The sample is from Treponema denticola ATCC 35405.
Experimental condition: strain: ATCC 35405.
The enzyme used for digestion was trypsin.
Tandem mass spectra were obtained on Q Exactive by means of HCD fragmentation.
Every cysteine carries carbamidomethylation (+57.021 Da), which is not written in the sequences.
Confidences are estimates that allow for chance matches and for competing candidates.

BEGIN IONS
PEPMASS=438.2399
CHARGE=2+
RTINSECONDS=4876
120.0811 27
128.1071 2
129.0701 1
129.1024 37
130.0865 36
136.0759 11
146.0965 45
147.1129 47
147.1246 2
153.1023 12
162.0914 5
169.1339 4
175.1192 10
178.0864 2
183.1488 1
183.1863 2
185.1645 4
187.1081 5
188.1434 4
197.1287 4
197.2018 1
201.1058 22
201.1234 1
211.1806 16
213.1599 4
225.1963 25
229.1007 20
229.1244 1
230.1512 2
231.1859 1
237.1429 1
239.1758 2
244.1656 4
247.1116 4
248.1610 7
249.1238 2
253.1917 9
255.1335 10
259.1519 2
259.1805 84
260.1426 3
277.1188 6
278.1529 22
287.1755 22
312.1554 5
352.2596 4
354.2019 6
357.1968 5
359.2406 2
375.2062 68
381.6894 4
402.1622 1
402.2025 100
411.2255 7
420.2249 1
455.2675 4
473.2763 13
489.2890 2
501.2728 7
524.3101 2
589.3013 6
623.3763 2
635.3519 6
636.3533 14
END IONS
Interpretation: (+26)-FLDVPMK
Confidence: very likely, 90%
Not ruled out: -
PTMs: an acetaldehyde adduct on the N-terminus | Precursor mass error: +3.4 ppm | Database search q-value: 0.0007 | Order not fixed by the main ion series: F1-L2
Peak identities: 120.0811 (F immonium), 129.1024 (y1-H2O), 130.0865 (y1-NH3), 146.0965 (a1), 147.1129 (y1), 169.1339 (internal VP-CO), 197.1287 (internal VP), 201.1058 (internal PM-CO), 229.1007 (internal PM), 229.1244 (y4-NH3(2+)), 259.1805 (a2), 260.1426 (y2-H2O), 278.1529 (y2), 287.1755 (b2), 312.1554 (internal DVP), 357.1968 (y3-H2O), 375.2062 (y3), 402.2025 (b3), 473.2763 (a4), 501.2728 (b4), 589.3013 (y5)